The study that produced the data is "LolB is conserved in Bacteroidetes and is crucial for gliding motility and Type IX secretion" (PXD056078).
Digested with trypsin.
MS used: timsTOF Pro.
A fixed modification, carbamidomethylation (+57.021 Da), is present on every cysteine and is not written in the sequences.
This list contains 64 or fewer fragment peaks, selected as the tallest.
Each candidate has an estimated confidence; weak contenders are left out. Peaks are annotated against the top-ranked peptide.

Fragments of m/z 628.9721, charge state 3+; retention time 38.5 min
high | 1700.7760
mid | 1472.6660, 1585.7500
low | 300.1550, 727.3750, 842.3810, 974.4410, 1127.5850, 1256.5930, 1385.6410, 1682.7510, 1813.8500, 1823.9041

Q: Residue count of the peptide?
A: A total of 15 residues.

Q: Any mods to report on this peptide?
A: None to report.

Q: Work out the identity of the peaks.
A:
727.3750  y5
1256.5930  y9
1385.6410  y10 +E
1472.6660  y11 +S
1585.7500  y12 +L
1700.7760  y13 +D
1813.8500  y14 +I
300.1550  b3 +AID
1682.7510  y13-H2O
842.3810  y13-NH3^2

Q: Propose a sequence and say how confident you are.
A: AIDLSEEERDYFLER, probability 0.99

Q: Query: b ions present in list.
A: b3.

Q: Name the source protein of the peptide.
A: succinate dehydrogenase (SAMN05444388_109143, A0A1M5S6G5), residues 312 to 326.